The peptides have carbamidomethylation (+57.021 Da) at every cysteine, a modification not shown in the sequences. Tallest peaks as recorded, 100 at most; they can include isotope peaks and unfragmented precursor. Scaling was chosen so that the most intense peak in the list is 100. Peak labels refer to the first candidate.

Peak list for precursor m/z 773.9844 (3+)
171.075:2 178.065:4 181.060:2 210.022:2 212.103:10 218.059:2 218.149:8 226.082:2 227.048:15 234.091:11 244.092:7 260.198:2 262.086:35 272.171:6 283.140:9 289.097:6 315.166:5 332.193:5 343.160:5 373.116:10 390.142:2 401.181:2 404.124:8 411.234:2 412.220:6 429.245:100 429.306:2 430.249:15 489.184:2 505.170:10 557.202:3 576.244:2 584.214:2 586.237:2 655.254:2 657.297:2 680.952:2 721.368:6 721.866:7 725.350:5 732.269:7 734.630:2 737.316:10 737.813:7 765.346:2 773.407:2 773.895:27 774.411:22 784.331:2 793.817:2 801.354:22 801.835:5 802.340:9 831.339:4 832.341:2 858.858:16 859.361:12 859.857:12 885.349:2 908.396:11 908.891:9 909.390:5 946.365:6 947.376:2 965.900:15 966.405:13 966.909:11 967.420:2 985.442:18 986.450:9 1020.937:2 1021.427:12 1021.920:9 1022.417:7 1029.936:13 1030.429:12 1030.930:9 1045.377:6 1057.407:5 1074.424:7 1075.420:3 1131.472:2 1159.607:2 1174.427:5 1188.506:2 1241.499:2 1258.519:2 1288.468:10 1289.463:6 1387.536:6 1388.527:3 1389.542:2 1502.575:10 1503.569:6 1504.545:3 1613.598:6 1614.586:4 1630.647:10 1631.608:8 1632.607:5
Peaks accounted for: {"218.15": "y2 +AK", "332.19": "y3 +N", "429.25": "y4 +P", "801.35": "y7 +PCD", "401.18": "y7^2", "985.44": "y9 +PS", "657.30": "y12^2 +GRD", "737.32": "y13^2 +C", "801.84": "y14^2 +E", "858.86": "y15^2 +N", "908.40": "y16^2 +V", "965.90": "y17^2 +D", "1029.94": "y18^2 +Q", "262.09": "b2 +TC", "390.14": "b3 +Q", "505.17": "b4 +D", "946.37": "b16^2", "315.17": "y3-NH3", "411.23": "y4-H2O", "412.22": "y4-NH3", "784.33": "y7-NH3", "1020.94": "y18-H2O^2", "1021.43": "y18-NH3^2", "373.12": "b3-NH3", "1502.58": "b13-NH3", "234.09": "a2", "212.10": "int PN", "218.06": "int CG", "244.09": "int QD", "283.14": "int PNA", "289.10": "int CQ", "343.16": "int QDV", "404.12": "int CQD", "489.18": "int CGRD", "557.20": "int PSPCD", "584.21": "int PCDPN", "655.25": "int PCDPNA", "430.25": "y4 13C", "737.81": "y13^2 13C", "859.36": "y15^2 13C", "859.86": "y15^2 13C2", "908.89": "y16^2 13C", "909.39": "y16^2 13C2", "966.41": "y17^2 13C", "966.91": "y17^2 13C2", "986.45": "y9 13C", "1021.92": "y18-NH3^2 13C", "1022.42": "y18-NH3^2 13C2", "1030.43": "y18^2 13C", "1030.93": "y18^2 13C2", "1503.57": "b13-NH3 13C"}
First choice: TCQDVNECGRDPSPCDPNAK
Reliability: secure
PTMs: only the fixed ones; Elemental formula: C89H142N30O37S3; Mass error: -0.0 ppm; Share of listed intensity explained: 69%; Cleavages seen: 12 of 19; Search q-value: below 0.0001; From protein: EGF-like domain-containing protein (NEMVEDRAFT_v1g67572, A7RGE3); Position in protein: 63-82; Precursor neutral mass: 2318.931 Da; Stretches of unproven order: T1-C2, G9-D11, P12-S13, P14-D16, A19-K20

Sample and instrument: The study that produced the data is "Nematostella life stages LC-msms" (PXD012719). The sample was prepared from Nematostella vectensis. Proteolytic enzyme: trypsin. Fragment spectra were generated by HCD and measured on Q Exactive.